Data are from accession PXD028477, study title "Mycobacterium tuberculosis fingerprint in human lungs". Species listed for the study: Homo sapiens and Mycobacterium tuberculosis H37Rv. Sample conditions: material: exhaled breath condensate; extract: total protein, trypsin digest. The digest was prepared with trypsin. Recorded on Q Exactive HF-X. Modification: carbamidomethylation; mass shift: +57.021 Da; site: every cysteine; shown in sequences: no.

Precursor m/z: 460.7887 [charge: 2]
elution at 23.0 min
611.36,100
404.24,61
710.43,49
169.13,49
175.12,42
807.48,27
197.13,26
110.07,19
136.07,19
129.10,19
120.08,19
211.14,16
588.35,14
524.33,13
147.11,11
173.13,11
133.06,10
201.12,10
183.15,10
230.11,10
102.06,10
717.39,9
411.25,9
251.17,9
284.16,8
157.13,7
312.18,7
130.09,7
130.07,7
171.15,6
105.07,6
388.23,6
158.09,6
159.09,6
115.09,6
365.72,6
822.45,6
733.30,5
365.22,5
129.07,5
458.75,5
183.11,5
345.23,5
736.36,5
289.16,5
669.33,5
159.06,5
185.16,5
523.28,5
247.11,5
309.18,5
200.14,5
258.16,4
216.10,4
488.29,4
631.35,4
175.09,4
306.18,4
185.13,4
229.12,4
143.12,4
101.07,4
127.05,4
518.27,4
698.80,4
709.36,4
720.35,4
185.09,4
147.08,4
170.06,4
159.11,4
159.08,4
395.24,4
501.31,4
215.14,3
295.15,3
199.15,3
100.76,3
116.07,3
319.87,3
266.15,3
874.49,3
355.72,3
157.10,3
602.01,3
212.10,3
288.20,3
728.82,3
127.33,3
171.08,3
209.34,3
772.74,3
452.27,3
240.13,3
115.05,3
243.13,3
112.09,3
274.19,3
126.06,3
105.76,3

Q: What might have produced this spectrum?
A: IPVSIVHR
Confidence in the match: firm, 99%

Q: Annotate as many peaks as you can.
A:
imm H: 110.07
imm R-NH3: 112.09
y1-NH3: 158.09
internal-PV-CO: 169.13
internal-SI-CO: 173.13
y1: 175.12
internal-SI-H2O: 183.11
a2: 183.15
internal-PV: 197.13
internal-SI: 201.12
b2: 211.14
internal-PVS-H2O: 266.15
internal-PVS: 284.16
y2-NH3: 295.15
y5++: 306.18
y2: 312.18
y6++: 355.72
y7-H2O++: 395.24
y7++: 404.24
y3: 411.25
p-NH3++: 452.27
y4: 524.33
y5: 611.36
y6: 710.43
y7: 807.48